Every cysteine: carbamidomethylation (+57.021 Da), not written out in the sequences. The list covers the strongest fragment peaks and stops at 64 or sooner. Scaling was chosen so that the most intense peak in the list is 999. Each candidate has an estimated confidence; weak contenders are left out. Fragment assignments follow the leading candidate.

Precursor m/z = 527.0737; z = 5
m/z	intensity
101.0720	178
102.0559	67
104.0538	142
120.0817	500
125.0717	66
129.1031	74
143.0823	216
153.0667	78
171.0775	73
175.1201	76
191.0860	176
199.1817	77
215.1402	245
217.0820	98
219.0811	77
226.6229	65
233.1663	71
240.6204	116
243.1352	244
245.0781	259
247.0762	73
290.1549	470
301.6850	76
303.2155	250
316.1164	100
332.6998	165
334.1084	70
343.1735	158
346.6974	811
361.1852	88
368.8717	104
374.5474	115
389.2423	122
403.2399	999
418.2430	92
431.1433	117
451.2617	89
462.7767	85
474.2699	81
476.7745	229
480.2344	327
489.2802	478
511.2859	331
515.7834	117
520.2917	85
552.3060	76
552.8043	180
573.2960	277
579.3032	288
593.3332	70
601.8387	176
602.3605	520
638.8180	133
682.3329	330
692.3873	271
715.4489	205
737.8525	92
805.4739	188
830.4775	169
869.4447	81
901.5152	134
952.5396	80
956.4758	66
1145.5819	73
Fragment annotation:
303.2155,y2
418.2430,y3
489.2802,y4
602.3605,y5
301.6850,y5++
715.4489,y6
830.4775,y7
901.5152,y8
451.2617,y8++
515.7834,y9++
1145.5819,y10
573.2960,y10++
638.8180,y11++
682.3329,y12++
343.1735,b3
480.2344,b4
240.6204,b4++
579.3032,b5
290.1549,b5++
692.3873,b6
346.6974,b6++
805.4739,b7
403.2399,b7++
952.5396,b8
476.7745,b8++
520.2917,b9++
129.1031,y1-H2O
737.8525,y13-NH3++
511.2859,b9-H2O++
191.0860,internal-SM-CO
217.0820,internal-DE-CO
219.0811,internal-SM
245.0781,internal-DE
247.0762,internal-MD
316.1164,internal-DEA
334.1084,internal-SMD
431.1433,internal-DEAD
101.0720,Q immonium
102.0559,E immonium
104.0538,M immonium
120.0817,F immonium
Matches: {"RADHVILFSTQSMDEADILADRK": "near certain, 99%"}
Chemical formula: C112H183N33O38S
Share of listed intensity explained: 78%
Taxon: Homo sapiens
Neutral mass: 2630.332 Da
Order taken from the database: R1-D3, T10-Q11, R22-K23

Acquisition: The sample originates from Homo sapiens. The proteins had been digested by trypsin. The peptide ions were fragmented by HCD.